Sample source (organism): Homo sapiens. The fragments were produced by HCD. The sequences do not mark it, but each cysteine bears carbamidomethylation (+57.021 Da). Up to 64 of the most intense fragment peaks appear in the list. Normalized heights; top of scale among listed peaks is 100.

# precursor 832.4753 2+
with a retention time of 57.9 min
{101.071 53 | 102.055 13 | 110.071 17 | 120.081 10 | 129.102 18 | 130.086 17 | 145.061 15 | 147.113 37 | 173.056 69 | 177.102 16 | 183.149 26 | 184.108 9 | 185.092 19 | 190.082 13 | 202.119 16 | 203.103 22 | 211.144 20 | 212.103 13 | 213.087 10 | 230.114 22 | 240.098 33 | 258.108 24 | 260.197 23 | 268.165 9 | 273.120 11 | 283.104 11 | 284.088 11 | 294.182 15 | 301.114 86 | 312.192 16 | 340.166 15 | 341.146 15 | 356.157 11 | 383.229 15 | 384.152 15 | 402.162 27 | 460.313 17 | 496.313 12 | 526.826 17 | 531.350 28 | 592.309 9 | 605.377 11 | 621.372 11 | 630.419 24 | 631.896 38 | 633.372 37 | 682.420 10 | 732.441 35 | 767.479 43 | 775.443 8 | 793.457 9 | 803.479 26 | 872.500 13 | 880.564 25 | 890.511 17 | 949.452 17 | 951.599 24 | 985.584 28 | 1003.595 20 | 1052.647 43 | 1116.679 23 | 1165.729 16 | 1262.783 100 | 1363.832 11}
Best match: (+43.01)-EQTPLTALHVASLIK (confidence 0.99)
Theoretical neutral mass: 1662.9305 Da
Precursor mass error: +3.3 ppm
Explained intensity: 70%
Protein match: Aldehyde dehydrogenase 1A1 (ALDH1A1, P00352)
Residues: 196-210
Species: Homo sapiens
Precursor neutral mass: 1662.936 Da
Residues the ladder does not order: S12-L13
Fragment annotation: {"101.071": "immonium Q", "102.055": "immonium E", "110.071": "immonium H", "129.102": "y1-H2O", "130.086": "y1-NH3", "145.061": "a1", "147.113": "y1", "173.056": "b1", "183.149": "internal-PL-CO", "202.119": "internal-QT-CO", "211.144": "internal-PL", "212.103": "internal-QT-H2O", "230.114": "internal-QT", "260.197": "y2", "273.120": "a2", "283.104": "b2-H2O", "284.088": "b2-NH3", "294.182": "internal-TPL-H2O", "301.114": "b2", "312.192": "internal-TPL", "383.229": "internal-PLTA", "384.152": "b3-H2O", "402.162": "b3", "460.313": "y4", "496.313": "internal-PLTAL", "526.826": "y10(2+)", "531.350": "y5", "630.419": "y6", "631.896": "y12(2+)", "633.372": "internal-PLTALH", "682.420": "y13(2+)", "767.479": "y7", "880.564": "y8", "951.599": "y9", "1052.647": "y10", "1165.729": "y11", "1262.783": "y12", "1363.832": "y13"}